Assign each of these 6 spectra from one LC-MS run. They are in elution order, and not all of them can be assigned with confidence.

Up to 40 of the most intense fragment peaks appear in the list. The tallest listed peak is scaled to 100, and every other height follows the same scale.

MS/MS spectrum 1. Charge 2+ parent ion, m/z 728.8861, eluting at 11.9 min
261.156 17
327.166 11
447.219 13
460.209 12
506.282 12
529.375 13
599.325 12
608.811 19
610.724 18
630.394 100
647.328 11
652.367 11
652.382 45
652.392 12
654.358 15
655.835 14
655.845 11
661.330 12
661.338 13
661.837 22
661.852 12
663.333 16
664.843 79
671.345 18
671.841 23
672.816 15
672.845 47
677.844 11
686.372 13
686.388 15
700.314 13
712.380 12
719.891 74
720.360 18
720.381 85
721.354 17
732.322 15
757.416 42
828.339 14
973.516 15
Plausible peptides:
* KLNESQAPK(+14.02)ADNK, 0.80
* KLNESQAPKAD(+14.02)NK, 0.10
Protein's organism: Staphylococcus aureus
Peak labels under the best match:
y(2)	261.156
y(4)	447.219
b(12)-NH3 2+	647.328
b(12) 2+	655.835
y(12) 2+	664.843
y(6)	686.388
parent-H2O 2+	719.891
parent-NH3 2+	720.381
y(7)	757.416

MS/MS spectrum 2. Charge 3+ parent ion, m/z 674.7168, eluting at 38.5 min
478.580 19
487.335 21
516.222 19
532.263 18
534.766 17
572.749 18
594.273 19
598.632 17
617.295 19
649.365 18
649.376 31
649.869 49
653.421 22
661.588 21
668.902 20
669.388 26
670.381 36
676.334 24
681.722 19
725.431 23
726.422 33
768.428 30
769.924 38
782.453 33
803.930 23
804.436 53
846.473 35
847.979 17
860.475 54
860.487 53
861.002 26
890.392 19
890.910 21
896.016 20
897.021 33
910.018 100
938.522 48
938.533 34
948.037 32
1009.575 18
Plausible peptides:
* RQVLLN(+0.98)GVQPSRADALVGK, 0.70
* RQ(+0.98)VLLNGVQPSRADALVGK, 0.05
Peak labels under the best match:
y(13) 2+	649.365
b(6)	725.431
b(14) 2+	768.428
b(7)	782.453
b(15) 2+	803.930
b(16) 2+	860.475
y(17)-H2O 2+	860.487
b(17) 2+	910.018
b(18) 2+	938.522
b(9)	1009.575

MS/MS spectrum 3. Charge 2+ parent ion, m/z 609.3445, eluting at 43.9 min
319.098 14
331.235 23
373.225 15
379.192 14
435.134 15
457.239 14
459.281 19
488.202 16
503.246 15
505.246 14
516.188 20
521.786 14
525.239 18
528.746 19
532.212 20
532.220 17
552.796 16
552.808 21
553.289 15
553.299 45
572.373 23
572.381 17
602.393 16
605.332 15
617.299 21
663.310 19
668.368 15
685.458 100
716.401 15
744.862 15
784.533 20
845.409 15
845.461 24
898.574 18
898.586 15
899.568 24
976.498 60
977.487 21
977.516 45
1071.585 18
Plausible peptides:
* TGC(+57.02)NVLLQIAK isolated at M+1, 0.95
Modified residues: carbamidomethylation on C3
Chemical formula: C52H93N15O16S
Theoretical neutral mass: 1215.6645 Da
Cleavages seen: 5 of 10
Protein's organism: Candidatus Lokiarchaeum
Residues the ladder does not order: T1-C3, L7-Q8, I9-K11
Peak labels:
y(3)	331.235
b(5)	532.220
y(5)	572.373
y(6)	685.458
y(7)	784.533
y(8)	898.574
Likely also present: IKMEDLDIIK/2 at m/z 609.34, with b(3) 373.225, b(5) 617.299, b(7) 845.409, y(7) 845.461, y(8) 976.498, b(9) 1071.585

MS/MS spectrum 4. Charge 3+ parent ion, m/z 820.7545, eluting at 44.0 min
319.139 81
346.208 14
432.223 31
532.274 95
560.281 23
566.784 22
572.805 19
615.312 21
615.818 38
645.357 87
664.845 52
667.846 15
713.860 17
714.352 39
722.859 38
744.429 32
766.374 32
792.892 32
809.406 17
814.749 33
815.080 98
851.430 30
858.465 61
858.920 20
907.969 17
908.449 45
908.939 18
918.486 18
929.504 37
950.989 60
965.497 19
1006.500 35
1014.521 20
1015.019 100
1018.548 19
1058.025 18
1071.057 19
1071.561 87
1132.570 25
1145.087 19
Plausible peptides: no peptide assigned

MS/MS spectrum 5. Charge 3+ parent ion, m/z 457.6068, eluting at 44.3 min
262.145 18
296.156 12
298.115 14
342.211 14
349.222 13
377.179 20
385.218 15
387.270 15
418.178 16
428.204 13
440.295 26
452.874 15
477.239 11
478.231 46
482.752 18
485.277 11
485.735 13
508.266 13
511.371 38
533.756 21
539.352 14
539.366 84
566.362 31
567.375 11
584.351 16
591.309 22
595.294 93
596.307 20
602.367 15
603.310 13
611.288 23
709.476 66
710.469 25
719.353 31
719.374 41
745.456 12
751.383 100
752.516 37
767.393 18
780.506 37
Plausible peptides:
* RGIIVIGALTN(+0.98)SR, 0.98
Modified residues: deamidation on N11
Chemical formula: C59H107N19O18
Theoretical neutral mass: 1369.8041 Da
Cleavages seen: 7 of 12
Protein's organism: Candidatus Lokiarchaeum
Residues the ladder does not order: R1-I4, N11-R13
Peak labels:
y(5) 2+	296.156
y(3)	377.179
b(4)	440.295
y(4)	478.231
a(5)	511.371
b(5)	539.366
y(5)	591.309
b(7)	709.476
y(7)	719.374
a(8)	752.516
b(8)	780.506

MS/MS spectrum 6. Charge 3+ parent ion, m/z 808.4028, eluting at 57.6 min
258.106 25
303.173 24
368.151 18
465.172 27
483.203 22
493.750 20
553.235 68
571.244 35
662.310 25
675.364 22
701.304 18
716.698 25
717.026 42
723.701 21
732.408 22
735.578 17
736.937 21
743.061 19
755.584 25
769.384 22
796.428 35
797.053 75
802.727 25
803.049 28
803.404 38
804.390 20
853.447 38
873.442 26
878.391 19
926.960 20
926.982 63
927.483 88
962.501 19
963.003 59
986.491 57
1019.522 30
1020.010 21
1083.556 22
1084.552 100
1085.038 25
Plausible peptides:
* EQQNAFNEILHLPNLTEEQR, 0.75
Peak labels:
b(2)	258.106
y(8) 2+	493.750
b(5)-H2O	553.235
b(5)	571.244
y(5)	662.310
y(11) 2+	675.364
y(13) 2+	796.428
parent-NH3 3+	802.727
y(14) 2+	853.447
y(15) 2+	926.982
y(15) 2+ iso1	927.483
y(16) 2+	962.501
y(8)	986.491
y(17) 2+	1019.522
y(18) 2+	1083.556

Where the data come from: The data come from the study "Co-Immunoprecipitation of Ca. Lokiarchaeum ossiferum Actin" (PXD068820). The sample material stems from Candidatus Lokiarchaeum ossiferum. Sample conditions: material: formaldehyde-crosslinked cell lysate; treatment: IgG beads (control); extract: immunoprecipitation, on-bead digest. Protein digestion was performed with trypsin. Tandem mass spectra were obtained on timsTOF HT.